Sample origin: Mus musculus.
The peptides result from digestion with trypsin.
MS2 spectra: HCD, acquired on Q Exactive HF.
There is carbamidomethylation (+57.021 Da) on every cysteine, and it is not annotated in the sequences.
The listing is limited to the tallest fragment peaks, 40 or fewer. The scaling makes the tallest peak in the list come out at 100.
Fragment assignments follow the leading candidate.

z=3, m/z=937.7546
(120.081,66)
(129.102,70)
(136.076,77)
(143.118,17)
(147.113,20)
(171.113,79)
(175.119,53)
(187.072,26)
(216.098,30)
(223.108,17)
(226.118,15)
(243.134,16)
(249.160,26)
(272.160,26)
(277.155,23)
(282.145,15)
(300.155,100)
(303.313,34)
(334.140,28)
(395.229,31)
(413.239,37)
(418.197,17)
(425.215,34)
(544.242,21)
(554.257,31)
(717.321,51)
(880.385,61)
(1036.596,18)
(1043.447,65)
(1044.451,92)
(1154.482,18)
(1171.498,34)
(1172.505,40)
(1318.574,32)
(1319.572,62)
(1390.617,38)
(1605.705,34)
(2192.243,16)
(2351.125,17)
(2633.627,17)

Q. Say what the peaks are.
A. 120.081 = imm. F, 136.076 = imm. Y, 143.118 = a2, 171.113 = b2, 175.119 = y1, 187.072 = int GE, 216.098 = int SQ, 243.134 = int EL, 249.160 = int LY-CO, 272.160 = a3, 277.155 = int LY, 282.145 = b3-H2O, 300.155 = b3, 395.229 = b4-H2O, 413.239 = b4, 425.215 = y3, 554.257 = y4, 717.321 = y5, 880.385 = y6, 1043.447 = y7, 1154.482 = y8-NH3, 1171.498 = y8, 1172.505 = y8 13C, 1318.574 = y9

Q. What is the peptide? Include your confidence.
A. LGELYDSEGDKSQAFQYYYESYR
How sure: 0.99
Lower-ranked matches: nothing close

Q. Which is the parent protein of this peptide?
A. Intraflagellar transport protein 88 homolog (Ift88, Q61371), residues 592 to 614.

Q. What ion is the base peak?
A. The identity of the m/z 300.155 peak is b3: the first 3 residues (LGE), charge 1+.

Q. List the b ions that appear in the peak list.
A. b2, b3 and b4.

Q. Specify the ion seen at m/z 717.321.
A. The identity of the m/z 717.321 peak is y5: the last 5 residues (YESYR), charge 1+.